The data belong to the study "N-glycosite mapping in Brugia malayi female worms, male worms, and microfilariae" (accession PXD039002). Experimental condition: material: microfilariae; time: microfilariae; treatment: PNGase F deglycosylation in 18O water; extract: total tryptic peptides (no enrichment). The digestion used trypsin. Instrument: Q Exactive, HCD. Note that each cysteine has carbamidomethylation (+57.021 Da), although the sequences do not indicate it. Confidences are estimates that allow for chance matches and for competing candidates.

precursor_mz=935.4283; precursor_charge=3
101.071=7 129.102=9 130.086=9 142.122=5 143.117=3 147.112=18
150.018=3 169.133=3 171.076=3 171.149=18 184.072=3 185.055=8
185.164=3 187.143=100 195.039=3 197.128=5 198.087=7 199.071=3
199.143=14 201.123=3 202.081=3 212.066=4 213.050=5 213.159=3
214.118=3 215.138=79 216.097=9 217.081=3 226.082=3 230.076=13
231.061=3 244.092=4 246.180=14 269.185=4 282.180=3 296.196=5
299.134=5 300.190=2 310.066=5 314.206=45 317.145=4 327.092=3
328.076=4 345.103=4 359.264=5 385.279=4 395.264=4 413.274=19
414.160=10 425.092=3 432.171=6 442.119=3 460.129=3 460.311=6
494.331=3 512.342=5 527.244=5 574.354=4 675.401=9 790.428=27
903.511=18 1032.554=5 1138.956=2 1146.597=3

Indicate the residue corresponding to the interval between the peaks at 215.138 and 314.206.
Taking the difference yields 99.068, in agreement with valine (V), residue mass 99.068.

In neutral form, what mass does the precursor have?
2803.263 Da. Working: subtract the proton mass 1.00728 from the m/z, then multiply by 3.

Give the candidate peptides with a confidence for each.
TIVVVNDDDNDNDNDNEIDTNTIVK
Assignment confidence: very high
Lower-ranked matches: none

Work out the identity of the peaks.
129.10 -> y1-H2O, 130.09 -> y1-NH3, 147.11 -> y1, 171.15 -> int(VV-CO), 185.16 -> int(IV-CO), 187.14 -> a2, 197.13 -> b2-H2O, 198.09 -> int(TN-H2O), 199.07 -> int(DT-H2O), 199.14 -> int(VV), 202.08 -> int(ND-CO), 213.16 -> int(IV), 214.12 -> int(VN), 215.14 -> b2, 216.10 -> int(TN), 217.08 -> int(DT), 226.08 -> int(NE-H2O), 230.08 -> int(ND), 231.06 -> int(DD), 244.09 -> int(NE), 246.18 -> y2, 296.20 -> b3-H2O, 299.13 -> int(TNT-H2O), 314.21 -> b3, 317.15 -> int(TNT), 345.10 -> int(NDD), 359.26 -> y3, 385.28 -> a4, 395.26 -> b4-H2O, 413.27 -> b4, 432.17 -> int(DTNT), 460.13 -> int(NDDD), 460.31 -> y4, 494.33 -> b5-H2O, 512.34 -> b5, 574.35 -> y5, 675.40 -> y6, 790.43 -> y7, 903.51 -> y8, 1032.55 -> y9, 1146.60 -> y10